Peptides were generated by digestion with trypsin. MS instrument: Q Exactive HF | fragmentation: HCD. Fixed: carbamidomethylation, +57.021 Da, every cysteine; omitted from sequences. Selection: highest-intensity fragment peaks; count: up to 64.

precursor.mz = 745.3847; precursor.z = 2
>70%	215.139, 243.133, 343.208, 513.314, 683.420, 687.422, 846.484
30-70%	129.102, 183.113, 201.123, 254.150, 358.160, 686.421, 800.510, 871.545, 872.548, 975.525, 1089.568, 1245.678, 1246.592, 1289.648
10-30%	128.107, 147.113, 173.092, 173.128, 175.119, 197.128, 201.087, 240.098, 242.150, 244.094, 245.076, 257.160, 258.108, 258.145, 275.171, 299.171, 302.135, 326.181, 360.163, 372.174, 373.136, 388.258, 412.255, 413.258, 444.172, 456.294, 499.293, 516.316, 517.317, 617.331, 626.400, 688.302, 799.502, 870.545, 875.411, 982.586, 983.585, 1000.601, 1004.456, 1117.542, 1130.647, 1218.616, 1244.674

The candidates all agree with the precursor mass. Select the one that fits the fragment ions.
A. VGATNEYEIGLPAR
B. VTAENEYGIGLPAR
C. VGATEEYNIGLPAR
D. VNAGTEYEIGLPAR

VTAENEYGIGLPAR (B). Count of matched b and y ions: 5 for A, 12 for B, 5 for C and 5 for D.

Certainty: 99%
Peaks accounted for: {"173.128": "a2", "175.119": "y1", "183.113": "b2-H2O", "201.123": "b2", "254.150": "b3-H2O", "302.135": "internal TAE", "326.181": "y3-NH3", "343.208": "y3", "373.136": "internal ENE", "444.172": "internal AENE", "456.294": "y4", "513.314": "y5", "626.400": "y6", "683.420": "y7", "846.484": "y8", "975.525": "y9", "1089.568": "y10", "1218.616": "y11", "1289.648": "y12"}